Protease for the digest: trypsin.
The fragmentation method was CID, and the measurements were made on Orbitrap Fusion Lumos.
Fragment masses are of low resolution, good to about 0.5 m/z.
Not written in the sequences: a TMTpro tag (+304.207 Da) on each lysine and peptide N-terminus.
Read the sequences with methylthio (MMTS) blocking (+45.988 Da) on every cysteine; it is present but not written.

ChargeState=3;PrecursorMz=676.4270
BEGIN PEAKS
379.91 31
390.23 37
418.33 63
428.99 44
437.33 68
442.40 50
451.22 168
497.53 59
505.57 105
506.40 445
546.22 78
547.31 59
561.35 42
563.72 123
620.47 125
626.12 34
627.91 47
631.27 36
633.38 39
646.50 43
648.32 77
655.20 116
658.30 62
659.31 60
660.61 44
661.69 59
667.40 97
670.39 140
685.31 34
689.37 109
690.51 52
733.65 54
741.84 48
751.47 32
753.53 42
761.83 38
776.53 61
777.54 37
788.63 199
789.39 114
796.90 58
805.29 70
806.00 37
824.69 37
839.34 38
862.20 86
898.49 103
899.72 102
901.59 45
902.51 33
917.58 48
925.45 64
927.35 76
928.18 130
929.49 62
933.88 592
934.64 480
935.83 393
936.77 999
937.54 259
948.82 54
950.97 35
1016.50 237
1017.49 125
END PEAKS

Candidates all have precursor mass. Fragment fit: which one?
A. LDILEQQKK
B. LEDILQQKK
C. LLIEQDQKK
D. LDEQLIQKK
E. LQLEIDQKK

E, namely LQLEIDQKK. Matched fragment ions of the b and y series: 8 for A, 8 for B, 10 for C, 7 for D and 14 for E.

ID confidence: 99%
Fragment annotation:
mz,ion
390.23,a1+
418.33,b1+
451.22,y1+ or b5++
506.40,y3++
546.22,b2+
563.72,y4++ or b7-H2O++
620.47,y5++
670.39,prec-H2O+++
788.63,b4+ or b8++
901.59,b5+
902.51,b5+ iso1
1016.50,b6+
1017.49,b6+ iso1